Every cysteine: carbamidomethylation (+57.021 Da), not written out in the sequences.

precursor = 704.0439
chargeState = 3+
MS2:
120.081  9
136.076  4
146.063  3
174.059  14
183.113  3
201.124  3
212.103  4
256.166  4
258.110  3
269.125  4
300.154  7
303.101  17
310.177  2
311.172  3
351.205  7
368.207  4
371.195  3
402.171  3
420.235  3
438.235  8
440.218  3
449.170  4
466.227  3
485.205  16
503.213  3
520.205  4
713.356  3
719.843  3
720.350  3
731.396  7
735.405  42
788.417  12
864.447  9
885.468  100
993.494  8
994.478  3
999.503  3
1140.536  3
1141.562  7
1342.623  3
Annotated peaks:
269.125 → b3-H2O
300.154 → internal ADI
351.205 → internal PGPV
466.227 → internal PGPVD
731.396 → y7
788.417 → y8
885.468 → y9
999.503 → b9
Leading candidate: ASQIWLNADILPGPVDATTK (60%)

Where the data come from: Organisms in this study: Spodoptera frugiperda and Trichoplusia ni. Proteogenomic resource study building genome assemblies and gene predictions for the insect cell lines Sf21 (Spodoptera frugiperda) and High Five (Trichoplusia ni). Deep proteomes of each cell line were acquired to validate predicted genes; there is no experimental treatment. Sample conditions: strain: High Five; material: cells; extract: tryptic peptides, high pH reversed-phase prefractionated; method: MaxQuant Andromeda peak list, HCD FTMS. The protease here was trypsin. These are deconvoluted peaks, so an ion of higher charge, the precursor included, can appear at its 1+ m/z.